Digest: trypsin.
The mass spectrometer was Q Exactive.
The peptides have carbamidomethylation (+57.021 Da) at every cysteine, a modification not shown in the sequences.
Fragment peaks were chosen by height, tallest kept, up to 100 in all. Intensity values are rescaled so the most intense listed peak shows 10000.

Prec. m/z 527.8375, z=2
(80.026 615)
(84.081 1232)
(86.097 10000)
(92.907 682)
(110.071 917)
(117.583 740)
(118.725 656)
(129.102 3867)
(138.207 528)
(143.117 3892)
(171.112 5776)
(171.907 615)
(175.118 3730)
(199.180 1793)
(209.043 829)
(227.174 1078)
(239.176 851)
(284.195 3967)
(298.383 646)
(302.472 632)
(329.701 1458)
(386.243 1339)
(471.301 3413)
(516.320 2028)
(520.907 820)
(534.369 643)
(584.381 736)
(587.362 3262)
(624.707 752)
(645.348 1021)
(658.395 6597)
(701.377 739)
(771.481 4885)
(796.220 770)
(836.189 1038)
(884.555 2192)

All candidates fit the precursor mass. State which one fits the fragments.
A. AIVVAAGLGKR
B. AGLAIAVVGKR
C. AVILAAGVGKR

Choice C, AVILAAGVGKR.

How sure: 99%
Peak labels:
mz,ion
175.118,y1 +R
516.320,y5
587.362,y6 +A
658.395,y7 +A
329.701,y7(2+)
771.481,y8 +L
386.243,y8(2+)
884.555,y9 +I
171.112,b2 +AV
284.195,b3 +I
143.117,a2
199.180,IL-CO internal
227.174,IL internal
84.081,immonium K-NH3
86.097,immonium L/I